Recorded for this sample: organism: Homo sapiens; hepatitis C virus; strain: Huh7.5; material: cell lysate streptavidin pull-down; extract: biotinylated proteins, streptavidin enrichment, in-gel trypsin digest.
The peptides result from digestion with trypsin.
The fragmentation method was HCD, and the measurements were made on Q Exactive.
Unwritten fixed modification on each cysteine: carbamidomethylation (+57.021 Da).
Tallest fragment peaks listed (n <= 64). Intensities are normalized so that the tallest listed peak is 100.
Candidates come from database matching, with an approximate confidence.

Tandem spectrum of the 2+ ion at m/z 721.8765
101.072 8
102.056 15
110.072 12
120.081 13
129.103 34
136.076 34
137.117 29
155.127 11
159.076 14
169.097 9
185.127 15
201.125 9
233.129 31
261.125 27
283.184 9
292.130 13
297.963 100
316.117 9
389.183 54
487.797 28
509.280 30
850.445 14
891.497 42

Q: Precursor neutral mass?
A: The neutral mass is 1441.738 Da, from (m/z − 1.00728) × 2.

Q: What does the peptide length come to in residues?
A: 12 residues long.

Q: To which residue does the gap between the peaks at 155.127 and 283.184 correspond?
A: With a residue mass of 128.059, glutamine (Q) matches the gap of 128.057.

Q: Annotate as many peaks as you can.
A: 389.18 -> b3, 891.50 -> y8, 136.08 -> imm Y, 233.13 -> a2, 509.28 -> y4, 137.12 -> y1-H2O, 261.13 -> b2, 185.13 -> internal AL, 102.06 -> imm E, 292.13 -> internal YQ, 155.13 -> y1, 169.10 -> internal PA, 283.18 -> y2, 101.07 -> imm Q

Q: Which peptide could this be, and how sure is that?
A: PYQYPALTPEQK(+8)
How sure: 99%
Not ruled out: -

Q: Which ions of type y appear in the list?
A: y1, y2, y4 and y8.

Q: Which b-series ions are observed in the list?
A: b2 and b3.

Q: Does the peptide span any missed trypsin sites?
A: None present.